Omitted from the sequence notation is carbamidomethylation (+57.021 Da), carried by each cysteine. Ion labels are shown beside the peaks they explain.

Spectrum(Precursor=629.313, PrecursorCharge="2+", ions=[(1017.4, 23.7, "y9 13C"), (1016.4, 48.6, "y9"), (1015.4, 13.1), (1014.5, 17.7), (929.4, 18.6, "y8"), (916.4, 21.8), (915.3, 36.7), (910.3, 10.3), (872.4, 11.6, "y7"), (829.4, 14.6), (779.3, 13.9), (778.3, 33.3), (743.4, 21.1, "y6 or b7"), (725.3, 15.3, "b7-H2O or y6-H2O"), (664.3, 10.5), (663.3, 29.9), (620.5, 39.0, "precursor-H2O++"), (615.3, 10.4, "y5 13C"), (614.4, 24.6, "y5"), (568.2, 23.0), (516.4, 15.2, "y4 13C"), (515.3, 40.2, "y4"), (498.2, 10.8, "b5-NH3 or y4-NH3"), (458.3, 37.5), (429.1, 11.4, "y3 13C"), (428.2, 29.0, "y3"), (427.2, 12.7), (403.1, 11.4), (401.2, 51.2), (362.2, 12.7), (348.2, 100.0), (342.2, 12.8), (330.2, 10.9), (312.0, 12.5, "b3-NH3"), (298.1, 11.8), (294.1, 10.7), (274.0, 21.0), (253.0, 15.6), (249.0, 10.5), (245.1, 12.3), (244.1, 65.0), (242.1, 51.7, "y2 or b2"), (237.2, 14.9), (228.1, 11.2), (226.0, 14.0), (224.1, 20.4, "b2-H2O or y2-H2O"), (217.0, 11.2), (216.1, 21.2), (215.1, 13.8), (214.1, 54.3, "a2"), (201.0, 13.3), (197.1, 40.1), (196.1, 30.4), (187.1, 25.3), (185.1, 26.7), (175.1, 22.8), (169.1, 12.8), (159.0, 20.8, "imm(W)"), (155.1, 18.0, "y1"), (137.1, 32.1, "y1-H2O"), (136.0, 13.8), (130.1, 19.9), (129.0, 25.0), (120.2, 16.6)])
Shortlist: {"QLSGEEVSWSK[Label:13C(6)15N(2)]": 0.99}
PTMs: a heavy SILAC label on K11
Calculated mass: 1256.6128 Da
Explained intensity: 36%
Organism: Homo sapiens
Precursor neutral mass: 1256.611 Da
Order not shown by the fragments: Q1-L2, W9-S10

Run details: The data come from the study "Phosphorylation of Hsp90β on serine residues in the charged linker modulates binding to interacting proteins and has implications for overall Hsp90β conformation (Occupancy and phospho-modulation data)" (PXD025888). The sample material stems from Homo sapiens. The mass spectrometer used for acquisition was Orbitrap Fusion. Fragments were measured at unit resolution, so match them within 0.5 m/z.